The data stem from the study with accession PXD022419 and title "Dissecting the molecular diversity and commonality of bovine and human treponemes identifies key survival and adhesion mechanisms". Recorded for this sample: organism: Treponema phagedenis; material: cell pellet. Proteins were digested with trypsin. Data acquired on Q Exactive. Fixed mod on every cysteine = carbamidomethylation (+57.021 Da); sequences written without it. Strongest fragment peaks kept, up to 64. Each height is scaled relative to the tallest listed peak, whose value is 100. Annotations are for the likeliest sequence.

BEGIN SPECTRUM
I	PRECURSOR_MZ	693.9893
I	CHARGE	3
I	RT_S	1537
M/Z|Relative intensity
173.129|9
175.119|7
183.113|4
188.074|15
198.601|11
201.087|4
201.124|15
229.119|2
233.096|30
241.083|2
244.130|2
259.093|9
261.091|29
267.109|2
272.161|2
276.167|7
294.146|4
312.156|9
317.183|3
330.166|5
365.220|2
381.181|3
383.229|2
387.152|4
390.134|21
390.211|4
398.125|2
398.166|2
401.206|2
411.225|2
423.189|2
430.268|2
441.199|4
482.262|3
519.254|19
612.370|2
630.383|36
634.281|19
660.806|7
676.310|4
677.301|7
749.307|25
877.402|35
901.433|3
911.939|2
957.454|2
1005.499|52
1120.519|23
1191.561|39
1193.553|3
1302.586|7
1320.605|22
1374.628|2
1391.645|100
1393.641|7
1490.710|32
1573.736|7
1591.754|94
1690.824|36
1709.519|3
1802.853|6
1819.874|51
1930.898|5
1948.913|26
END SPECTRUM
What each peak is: {"175.119": "y1", "276.167": "y2", "390.211": "y3", "519.254": "y4", "634.281": "y5", "749.307": "y6", "877.402": "y7", "1005.499": "y8", "1120.519": "y9", "1191.561": "y10", "1320.605": "y11", "660.806": "y11^2", "1391.645": "y12", "1490.710": "y13", "1591.754": "y14", "1690.824": "y15", "1819.874": "y16", "1948.913": "y17", "261.091": "b2", "390.134": "b3", "1302.586": "y11-18", "1573.736": "y14-18", "1802.853": "y16-17", "901.433": "y16-18^2", "1930.898": "y17-18", "233.096": "a2", "173.129": "VT-28 internal", "183.113": "VT-18 internal", "201.087": "AE internal", "201.124": "VT internal", "229.119": "EV internal", "241.083": "EE-18 internal", "244.130": "DK internal", "259.093": "EE internal", "272.161": "TVA internal", "312.156": "EVT-18 internal", "330.166": "EVT internal", "387.152": "AEAD internal", "401.206": "TVAE internal"}
Assignment: MEEVTVAEADKKDDENTR
Certainty: 99%
Lower-ranked matches: nothing close
Modified residues: none
Chemical formula: C83H138N24O36S
Share of listed intensity explained: 86%
Backbone bonds with an ion: 17 of 17
Source protein: AMP-binding enzyme (FUT82_16200, A0A0B7GZZ9)
Residues: 485-502
Precursor neutral mass: 2078.946 Da
Order taken from the database: none